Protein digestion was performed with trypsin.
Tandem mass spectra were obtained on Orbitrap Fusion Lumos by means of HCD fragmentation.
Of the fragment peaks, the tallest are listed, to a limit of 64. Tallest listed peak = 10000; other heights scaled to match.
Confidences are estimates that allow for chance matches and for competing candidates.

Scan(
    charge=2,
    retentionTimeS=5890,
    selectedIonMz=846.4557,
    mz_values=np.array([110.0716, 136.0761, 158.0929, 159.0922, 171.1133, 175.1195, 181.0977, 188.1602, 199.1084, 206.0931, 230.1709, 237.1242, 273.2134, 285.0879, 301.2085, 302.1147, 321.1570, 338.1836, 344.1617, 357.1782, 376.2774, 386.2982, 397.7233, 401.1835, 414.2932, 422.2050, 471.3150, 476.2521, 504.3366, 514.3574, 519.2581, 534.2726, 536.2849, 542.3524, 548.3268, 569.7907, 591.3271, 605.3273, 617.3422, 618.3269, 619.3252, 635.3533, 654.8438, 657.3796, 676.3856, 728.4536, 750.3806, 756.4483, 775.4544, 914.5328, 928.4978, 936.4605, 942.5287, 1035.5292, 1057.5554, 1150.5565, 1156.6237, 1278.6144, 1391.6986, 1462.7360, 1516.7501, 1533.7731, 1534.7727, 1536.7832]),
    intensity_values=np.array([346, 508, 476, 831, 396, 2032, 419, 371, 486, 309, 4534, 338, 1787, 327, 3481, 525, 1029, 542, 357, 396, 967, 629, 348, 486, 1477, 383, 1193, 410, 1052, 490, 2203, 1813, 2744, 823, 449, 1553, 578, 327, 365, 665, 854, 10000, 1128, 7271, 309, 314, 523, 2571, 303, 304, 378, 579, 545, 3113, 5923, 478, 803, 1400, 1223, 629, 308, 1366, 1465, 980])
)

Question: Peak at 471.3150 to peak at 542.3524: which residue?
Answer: The distance between the peaks is 71.0374, which fits the residue mass of alanine (A), 71.0371.

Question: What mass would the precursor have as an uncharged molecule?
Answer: It is 1690.897 Da, since (m/z − 1.00728) × 2 gives that value.

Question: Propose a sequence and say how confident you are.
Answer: [+229.1629]-ALGADVWDVPTYR
Match probability: 0.99

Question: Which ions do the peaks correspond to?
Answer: {"y1": 175.1195, "y2": 338.1836, "y4": 536.2849, "y5": 635.3533, "y6": 750.3806, "y7": 936.4605, "y8": 1035.5292, "y9": 1150.5565, "y11": 1278.6144, "y12": 1391.6986, "b1": 301.2085, "b2": 414.2932, "b3": 471.3150, "b4": 542.3524, "b5": 657.3796, "b6": 756.4483, "b7": 942.5287, "b8": 1057.5554, "b9": 1156.6237, "y1-NH3": 158.0929, "y2-NH3": 321.1570, "y3-NH3": 422.2050, "y4-NH3": 519.2581, "y5-H2O": 617.3422, "y5-NH3": 618.3269, "a1": 273.2134, "a2": 386.2982, "a4": 514.3574, "a6": 728.4536, "a7": 914.5328, "int. LG": 171.1133, "int. PT-H2O": 181.0977, "int. PT": 199.1084, "int. WD": 302.1147, "int. LGAD": 357.1782, "int. DVW": 401.1835, "imm Y": 136.0761, "imm W": 159.0922, "tag ion": 230.1709}